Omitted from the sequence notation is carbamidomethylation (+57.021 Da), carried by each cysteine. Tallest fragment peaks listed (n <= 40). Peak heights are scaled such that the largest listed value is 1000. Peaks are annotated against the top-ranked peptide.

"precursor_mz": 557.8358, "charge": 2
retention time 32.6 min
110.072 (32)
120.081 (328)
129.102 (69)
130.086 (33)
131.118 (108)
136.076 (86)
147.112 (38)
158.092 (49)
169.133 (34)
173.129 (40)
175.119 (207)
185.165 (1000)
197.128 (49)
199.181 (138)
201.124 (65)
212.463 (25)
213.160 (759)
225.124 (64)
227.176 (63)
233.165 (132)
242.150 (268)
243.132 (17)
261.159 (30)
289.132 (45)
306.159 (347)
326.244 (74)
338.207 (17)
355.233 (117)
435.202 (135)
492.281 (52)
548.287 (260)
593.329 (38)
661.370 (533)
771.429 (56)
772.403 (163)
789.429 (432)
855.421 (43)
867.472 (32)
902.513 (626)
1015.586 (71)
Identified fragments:
- 175.119: y1+
- 306.159: y2+
- 435.202: y3+
- 548.287: y4+
- 661.370: y5+
- 789.429: y6+
- 902.513: y7+
- 213.160: b2+
- 326.244: b3+
- 158.092: y1-NH3+
- 289.132: y2-NH3+
- 772.403: y6-NH3+
- 185.165: a2+
- 199.181: int(LL-CO)
- 225.124: int(LE-H2O)
- 227.176: int(LL)
- 242.150: int(LQ)
- 243.132: int(LE)
- 355.233: int(LLQ)
Matches:
1. VLLQLLEMR (confident, 99%)
Monoisotopic mass: 1113.6580 Da
Bonds covered: 7 of 8
From protein: Small ribosomal subunit protein uS4c (rps4, A0A0G2QXY0)
Measured neutral mass: 1113.657 Da
Order taken from the database: V1-L2

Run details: Proteolysis was carried out with trypsin. Acquired on Q Exactive.